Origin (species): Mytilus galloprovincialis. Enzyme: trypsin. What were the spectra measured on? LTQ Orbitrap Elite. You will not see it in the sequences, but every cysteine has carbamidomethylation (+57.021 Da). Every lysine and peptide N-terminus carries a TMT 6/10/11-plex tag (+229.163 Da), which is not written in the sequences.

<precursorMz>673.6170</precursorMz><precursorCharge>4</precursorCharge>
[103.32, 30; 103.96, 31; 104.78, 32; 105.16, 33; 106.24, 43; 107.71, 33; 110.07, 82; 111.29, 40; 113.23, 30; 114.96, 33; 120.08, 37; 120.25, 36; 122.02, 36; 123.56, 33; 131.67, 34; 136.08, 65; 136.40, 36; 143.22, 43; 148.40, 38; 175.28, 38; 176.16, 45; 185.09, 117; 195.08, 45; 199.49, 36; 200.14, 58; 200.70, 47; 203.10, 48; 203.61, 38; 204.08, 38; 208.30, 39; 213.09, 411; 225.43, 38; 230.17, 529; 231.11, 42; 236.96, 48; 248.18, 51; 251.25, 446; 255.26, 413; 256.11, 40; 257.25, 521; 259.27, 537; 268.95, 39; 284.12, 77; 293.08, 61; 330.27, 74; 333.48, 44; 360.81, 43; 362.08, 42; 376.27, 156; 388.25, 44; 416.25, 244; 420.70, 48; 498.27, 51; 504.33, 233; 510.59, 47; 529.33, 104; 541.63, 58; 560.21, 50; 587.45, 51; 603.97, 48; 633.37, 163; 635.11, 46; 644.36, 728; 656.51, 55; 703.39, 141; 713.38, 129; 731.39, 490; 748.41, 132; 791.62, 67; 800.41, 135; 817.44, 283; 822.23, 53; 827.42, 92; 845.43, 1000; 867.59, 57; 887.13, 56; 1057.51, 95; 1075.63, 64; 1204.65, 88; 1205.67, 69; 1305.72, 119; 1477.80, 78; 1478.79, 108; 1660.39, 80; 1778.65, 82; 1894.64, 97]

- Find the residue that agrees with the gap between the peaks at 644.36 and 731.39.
  They sit 87.03 apart, and that matches serine (S) (residue mass 87.03).

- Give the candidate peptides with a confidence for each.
  WLDSNPDATTEELKEQK
Match probability: 99%

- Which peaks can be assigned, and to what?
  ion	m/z
intact tag	230.17
PDA internal	284.12
y1	376.27
a1	388.25
b1	416.25
y2	504.33
b2	529.33
y3	633.37
b3	644.36
a4	703.39
b4-H2O	713.38
b4	731.39
a5	817.44
b5-H2O	827.42
b5	845.43
b7	1057.51

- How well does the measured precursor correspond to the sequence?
  m/z calculated: 673.6166. Resulting error: +0.6 ppm.

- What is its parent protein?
  Endoplasmic reticulum chaperone BIP (MGAL_10B043700, A0A8B6DZ82), residues 654 to 670.

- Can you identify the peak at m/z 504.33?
  mz=504.33; ion=y2; description=the last 2 residues (QK), charge 1+

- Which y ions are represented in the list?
  y1, y2 and y3.